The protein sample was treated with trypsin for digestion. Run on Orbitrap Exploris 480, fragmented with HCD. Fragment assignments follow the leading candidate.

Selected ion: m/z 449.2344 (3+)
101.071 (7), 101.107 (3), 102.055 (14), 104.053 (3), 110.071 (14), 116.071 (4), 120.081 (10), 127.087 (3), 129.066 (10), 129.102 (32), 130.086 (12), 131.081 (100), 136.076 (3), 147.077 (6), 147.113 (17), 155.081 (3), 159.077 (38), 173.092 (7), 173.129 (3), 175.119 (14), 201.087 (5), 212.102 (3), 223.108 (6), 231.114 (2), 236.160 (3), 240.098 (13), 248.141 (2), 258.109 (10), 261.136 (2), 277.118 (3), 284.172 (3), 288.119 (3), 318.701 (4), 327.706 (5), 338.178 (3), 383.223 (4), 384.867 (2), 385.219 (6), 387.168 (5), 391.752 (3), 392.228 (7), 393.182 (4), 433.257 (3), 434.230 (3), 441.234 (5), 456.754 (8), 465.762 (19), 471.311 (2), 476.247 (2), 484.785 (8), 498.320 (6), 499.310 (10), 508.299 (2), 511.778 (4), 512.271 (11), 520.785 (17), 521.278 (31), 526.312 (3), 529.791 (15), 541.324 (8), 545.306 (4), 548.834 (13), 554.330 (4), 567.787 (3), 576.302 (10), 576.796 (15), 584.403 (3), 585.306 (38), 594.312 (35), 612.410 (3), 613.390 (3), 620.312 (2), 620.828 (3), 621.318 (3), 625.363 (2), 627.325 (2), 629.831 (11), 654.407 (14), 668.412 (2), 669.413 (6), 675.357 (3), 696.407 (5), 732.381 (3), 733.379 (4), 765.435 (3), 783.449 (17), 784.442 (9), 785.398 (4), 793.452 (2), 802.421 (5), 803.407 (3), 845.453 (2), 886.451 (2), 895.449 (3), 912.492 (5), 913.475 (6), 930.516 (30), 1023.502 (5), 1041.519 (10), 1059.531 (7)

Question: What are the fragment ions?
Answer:
ion	m/z
y1+	147.113
y2+	284.172
y3+	385.219
y4+	541.324
y5+	654.407
y5++	327.706
y6+	783.449
y6++	392.228
y7+	930.516
y7++	465.762
y8++	529.791
y9++	594.312
y10++	629.831
b2+	159.077
b3+	288.119
y1-H2O+	129.102
y1-NH3+	130.086
y5-H2O++	318.701
y6-H2O+	765.435
y6-H2O++	383.223
y7-H2O++	456.754
y8-H2O++	520.785
y8-NH3++	521.278
y9-H2O++	585.306
y10-H2O++	620.828
y10-NH3++	621.318
a2+	131.081
AE-CO internal	173.092
AE internal	201.087
EQ-H2O internal	240.098
EQ internal	258.109
FE internal	277.118
IRTH internal	508.299
imm(Q)	101.071
imm(K)	101.107
imm(E)	102.055
imm(H)	110.071
imm(F)	120.081

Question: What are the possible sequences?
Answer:
1) SAEQFEIRTHK (confident)

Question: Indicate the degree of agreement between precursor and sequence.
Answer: Using the theoretical m/z of 449.2335, one obtains an error of +2.0 ppm.

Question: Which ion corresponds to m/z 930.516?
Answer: What appears at m/z 930.516 is y7+, namely the last 7 residues (FEIRTHK), charge 1+.